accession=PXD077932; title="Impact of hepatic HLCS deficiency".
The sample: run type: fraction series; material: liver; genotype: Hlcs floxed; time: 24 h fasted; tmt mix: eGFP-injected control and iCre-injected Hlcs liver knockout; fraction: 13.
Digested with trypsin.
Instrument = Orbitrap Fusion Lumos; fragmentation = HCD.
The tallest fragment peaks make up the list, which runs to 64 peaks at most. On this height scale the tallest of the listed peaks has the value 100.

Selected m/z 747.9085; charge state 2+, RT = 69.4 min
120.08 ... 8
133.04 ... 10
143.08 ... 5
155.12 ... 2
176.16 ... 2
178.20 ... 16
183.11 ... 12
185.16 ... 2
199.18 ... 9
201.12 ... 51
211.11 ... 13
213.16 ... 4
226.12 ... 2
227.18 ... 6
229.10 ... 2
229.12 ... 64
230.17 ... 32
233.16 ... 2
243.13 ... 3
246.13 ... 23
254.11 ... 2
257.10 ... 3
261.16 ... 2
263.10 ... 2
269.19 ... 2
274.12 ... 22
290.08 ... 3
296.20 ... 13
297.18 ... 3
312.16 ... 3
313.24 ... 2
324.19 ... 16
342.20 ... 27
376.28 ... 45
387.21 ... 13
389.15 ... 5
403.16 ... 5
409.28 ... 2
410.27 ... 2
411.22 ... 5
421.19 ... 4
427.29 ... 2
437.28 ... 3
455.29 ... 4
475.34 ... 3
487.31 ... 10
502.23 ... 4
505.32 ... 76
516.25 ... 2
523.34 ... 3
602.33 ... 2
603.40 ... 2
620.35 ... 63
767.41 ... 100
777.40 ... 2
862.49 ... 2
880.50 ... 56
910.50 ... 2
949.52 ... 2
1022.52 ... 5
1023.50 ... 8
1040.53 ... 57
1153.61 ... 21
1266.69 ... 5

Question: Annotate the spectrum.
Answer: 376.28: y1 +K(tmt), 505.32: y2 +E, 620.35: y3 +D, 767.41: y4 +F, 880.50: y5 +L, 1040.53: y6 +C(cam), 1153.61: y7 +L, 1266.69: y8 +L, 229.12: b2 +EV, 342.20: b3 +L, 455.29: b4 +L, 487.31: y2-H2O, 602.33: y3-H2O, 862.49: y5-H2O, 1022.52: y6-H2O, 1023.50: y6-NH3, 211.11: b2-H2O, 324.19: b3-H2O, 437.28: b4-H2O, 201.12: a2, 427.29: a4, 185.16: int(VL-CO), 199.18: int(LL-CO), 213.16: int(VL), 227.18: int(LL), 233.16: int(LF-CO), 246.13: int(LC(cam)-CO), 261.16: int(LF), 263.10: int(FD), 274.12: int(LC(cam)), 387.21: int(LLC(cam)), 421.19: int(C(cam)LF), 120.08: immonium F, 133.04: immonium C(cam), 230.17: tag ion

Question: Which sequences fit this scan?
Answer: EVLLC(cam)LFDEK(tmt)
Posterior probability: 99%
Other contenders: n/a

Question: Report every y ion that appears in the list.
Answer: y1, y2, y3, y4, y5, y6, y7 and y8.

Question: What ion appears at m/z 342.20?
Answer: The ion at m/z 342.20 is b3, corresponding to the first 3 residues (EVL), charge 1+.

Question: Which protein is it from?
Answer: Tryptophan 2,3-dioxygenase (Tdo2, P48776), residues 262 to 271.